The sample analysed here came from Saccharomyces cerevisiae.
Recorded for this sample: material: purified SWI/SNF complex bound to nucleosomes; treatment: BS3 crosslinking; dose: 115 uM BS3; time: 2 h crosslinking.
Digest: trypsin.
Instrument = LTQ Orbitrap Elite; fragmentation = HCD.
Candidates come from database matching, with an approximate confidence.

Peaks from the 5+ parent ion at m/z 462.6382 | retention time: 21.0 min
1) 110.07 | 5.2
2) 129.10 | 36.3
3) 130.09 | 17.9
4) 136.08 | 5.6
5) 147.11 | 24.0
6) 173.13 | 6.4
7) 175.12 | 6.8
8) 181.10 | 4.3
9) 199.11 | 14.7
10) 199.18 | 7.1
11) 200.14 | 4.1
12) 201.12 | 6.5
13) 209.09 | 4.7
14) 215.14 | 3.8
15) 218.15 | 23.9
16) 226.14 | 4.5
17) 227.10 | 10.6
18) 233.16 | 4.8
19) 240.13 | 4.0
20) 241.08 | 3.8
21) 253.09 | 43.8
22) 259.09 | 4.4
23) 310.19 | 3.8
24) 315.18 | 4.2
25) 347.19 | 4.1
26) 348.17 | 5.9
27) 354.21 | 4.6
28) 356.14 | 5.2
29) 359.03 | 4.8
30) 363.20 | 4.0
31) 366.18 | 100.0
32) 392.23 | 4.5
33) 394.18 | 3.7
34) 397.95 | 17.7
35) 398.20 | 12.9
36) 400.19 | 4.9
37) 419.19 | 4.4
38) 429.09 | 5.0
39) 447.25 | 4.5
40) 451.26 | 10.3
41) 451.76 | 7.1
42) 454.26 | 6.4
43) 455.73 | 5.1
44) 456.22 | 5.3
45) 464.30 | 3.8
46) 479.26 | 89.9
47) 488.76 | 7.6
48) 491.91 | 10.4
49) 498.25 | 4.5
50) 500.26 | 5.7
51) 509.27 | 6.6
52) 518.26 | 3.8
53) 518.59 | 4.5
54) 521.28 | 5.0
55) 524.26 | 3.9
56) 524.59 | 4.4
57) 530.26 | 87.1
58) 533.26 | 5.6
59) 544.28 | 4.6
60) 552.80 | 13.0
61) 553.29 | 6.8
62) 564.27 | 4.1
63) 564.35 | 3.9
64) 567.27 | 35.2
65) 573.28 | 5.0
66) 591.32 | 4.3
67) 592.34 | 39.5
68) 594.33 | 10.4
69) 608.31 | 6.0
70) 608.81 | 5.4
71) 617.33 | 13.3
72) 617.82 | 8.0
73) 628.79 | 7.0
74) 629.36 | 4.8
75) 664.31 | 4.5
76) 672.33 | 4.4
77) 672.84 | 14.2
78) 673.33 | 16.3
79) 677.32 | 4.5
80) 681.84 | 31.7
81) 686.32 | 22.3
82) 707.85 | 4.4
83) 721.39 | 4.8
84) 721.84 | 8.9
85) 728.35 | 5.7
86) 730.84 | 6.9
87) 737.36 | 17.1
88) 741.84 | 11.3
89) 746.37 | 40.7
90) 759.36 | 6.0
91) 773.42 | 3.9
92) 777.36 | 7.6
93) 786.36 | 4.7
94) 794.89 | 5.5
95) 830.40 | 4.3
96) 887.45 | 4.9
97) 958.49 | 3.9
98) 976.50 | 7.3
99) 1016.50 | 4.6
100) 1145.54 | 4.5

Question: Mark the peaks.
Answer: 366.18 b3, 479.26 b4, 530.26 y13+++, 253.09 b2, 746.37 y12++, 592.34 b5, 129.10 y1-H2O, 681.84 y11++, 147.11 y1, 218.15 y2, 130.09 y1-NH3, 737.36 y12-H2O++, 673.33 y11-NH3++, 199.11 internal EP-CO, 672.84 y11-H2O++, 617.33 y10++, 227.10 internal EP, 451.26 a4, 488.76 y8++, 976.50 y8, 201.12 y2-NH3, 608.31 y10-H2O++, 348.17 b3-H2O, 794.89 y13++, 608.81 y10-NH3++, 356.14 internal EPE, 110.07 Imm-H, 721.39 b6, 209.09 internal EP-H2O, 259.09 internal EE, 200.14 y2-H2O, 347.19 y3, 240.13 b4++, 958.49 y8-H2O, 564.35 a5, 241.08 internal EE-H2O

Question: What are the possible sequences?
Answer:
* DHLIIEPEEEKSKREEEAK (99%)

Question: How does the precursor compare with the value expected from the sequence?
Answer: The calculated value is m/z 462.6382, and the resulting error is 0.0 ppm.

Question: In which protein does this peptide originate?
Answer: Actin-like protein ARP9 (ARP9, Q05123), residues 356 to 374.

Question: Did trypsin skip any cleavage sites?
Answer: Total missed: 3 (after K11, K13 and R14).